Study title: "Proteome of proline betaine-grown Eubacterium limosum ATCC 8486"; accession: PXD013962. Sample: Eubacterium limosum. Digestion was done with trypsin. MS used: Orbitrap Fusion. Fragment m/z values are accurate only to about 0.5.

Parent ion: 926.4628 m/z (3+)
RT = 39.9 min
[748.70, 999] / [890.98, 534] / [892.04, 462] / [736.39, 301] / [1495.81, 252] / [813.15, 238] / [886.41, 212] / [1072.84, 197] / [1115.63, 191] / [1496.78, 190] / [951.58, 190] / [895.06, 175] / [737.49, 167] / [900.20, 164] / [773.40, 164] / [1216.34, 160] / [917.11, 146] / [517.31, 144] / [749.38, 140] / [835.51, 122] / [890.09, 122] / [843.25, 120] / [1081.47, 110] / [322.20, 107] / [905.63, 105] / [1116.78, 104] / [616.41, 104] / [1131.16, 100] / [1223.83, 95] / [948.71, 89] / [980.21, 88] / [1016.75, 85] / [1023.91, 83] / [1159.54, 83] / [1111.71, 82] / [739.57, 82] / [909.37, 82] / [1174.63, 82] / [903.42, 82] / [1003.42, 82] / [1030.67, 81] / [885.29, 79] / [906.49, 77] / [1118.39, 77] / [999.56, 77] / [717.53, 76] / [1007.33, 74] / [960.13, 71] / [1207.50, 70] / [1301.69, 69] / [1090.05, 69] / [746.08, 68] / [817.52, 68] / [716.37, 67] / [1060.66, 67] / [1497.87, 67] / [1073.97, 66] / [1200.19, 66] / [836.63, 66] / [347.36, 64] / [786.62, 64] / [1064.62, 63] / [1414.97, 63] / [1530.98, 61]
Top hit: ISMPGM[Oxidation]MDTILNLGLNDETVVGLAEK
Est. probability: 0.55
Close rivals: ISM[Oxidation]PGMMDTILNLGLNDETVVGLAEK [0.30]; ISMPGMM[Oxidation]DTILNLGLNDETVVGLAEK [0.05]
Measured neutral mass: 2776.367 Da
Fragment assignments (first sequence): {"y3": 347.36, "y5": 517.31, "y6": 616.41, "y10": 1060.66, "y11": 1174.63, "y15++": 786.62, "y16++": 843.25, "y23++": 1223.83, "b9": 980.21, "b13++": 717.53, "b14++": 746.08, "b17++": 917.11, "b20++": 1081.47, "b21++": 1131.16, "b22++": 1159.54, "b23++": 1216.34, "y17-H2O++ or y17-NH3++": 890.98, "b20-H2O++ or y20++": 1072.84}